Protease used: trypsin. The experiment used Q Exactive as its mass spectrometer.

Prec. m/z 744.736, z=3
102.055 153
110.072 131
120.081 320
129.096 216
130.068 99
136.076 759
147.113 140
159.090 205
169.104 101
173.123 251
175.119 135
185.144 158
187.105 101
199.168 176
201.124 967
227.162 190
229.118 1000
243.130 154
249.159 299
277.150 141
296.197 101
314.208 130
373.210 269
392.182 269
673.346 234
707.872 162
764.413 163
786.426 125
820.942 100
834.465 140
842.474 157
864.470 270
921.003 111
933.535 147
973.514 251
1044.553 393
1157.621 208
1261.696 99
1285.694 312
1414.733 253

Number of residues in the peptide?
The peptide is 20 residues long.

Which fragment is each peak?
102.055 = imm. E, 130.068 = y2-NH3++, 136.076 = imm. Y, 147.113 = y1, 187.105 = y3++, 201.124 = a2, 229.118 = b2, 296.197 = int(ISL-H2O), 314.208 = int(ISL), 373.210 = y3, 392.182 = b3, 707.872 = y13++, 764.413 = y14++, 842.474 = y7, 864.470 = y16++, 973.514 = y8, 1044.553 = y9, 1285.694 = y12, 1414.733 = y13

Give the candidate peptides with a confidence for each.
{"VEYISLLEGALAMVQNKPEK": 0.99}

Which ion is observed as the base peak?
mz=229.118; ion=b2; description=the first 2 residues (VE), charge 1+

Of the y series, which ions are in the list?
y1, y3, y7, y8, y9, y12, y13, y14 and y16.

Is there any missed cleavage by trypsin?
No missed sites.